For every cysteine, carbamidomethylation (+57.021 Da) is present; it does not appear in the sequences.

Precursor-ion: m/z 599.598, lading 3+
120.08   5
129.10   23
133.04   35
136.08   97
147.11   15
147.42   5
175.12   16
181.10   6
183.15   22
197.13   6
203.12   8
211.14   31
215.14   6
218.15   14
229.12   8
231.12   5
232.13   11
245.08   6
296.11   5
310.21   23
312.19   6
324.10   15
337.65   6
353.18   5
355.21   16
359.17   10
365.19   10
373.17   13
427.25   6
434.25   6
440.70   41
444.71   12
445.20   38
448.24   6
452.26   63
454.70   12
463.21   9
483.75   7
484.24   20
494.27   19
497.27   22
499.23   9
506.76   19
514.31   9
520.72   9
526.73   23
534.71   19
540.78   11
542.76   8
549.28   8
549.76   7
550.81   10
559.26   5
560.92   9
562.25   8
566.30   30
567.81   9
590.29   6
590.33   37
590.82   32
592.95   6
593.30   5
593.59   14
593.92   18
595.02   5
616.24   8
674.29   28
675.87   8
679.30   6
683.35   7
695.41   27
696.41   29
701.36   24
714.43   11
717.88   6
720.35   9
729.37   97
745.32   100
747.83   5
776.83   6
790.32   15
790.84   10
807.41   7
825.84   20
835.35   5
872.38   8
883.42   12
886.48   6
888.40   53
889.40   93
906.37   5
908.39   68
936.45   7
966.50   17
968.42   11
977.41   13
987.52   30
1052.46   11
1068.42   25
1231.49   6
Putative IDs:
1. SERWDAYCYNPHAK (99%)
PTMs: only the fixed ones; Formula: C79H109N23O24S; Calculated mass: 1795.7737 Da; Explained intensity: 54%; Observed mass: 1795.772 Da; Residues whose order the peaks leave open: S1-W4
Assignments: y1 147.11, y2 218.15, y3 355.21, y4 452.26, y5 566.30, y6 729.37, y6^2+ 365.19, y7 889.40, y7^2+ 445.20, y8 1052.46, y8^2+ 526.73, y9^2+ 562.25, b4 559.26, b5 674.29, b5^2+ 337.65, b6 745.32, b6^2+ 373.17, b7 908.39, b7^2+ 454.70, b8 1068.42, b8^2+ 534.71, b9 1231.49, b9^2+ 616.24, b12^2+ 790.32, b13^2+ 825.84, y1-H2O 129.10, y4-H2O 434.25, y5-NH3 549.28, y7-NH3 872.38, prec-H2O^3+ 593.59, prec-NH3^3+ 593.92, internal-YC-CO 296.11, internal-YC 324.10, imm C(cam) 133.04, imm Y 136.08

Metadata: Recorded for this sample: run type: standard. MS/MS fragmentation: HCD. The sample consists of synthetic peptides.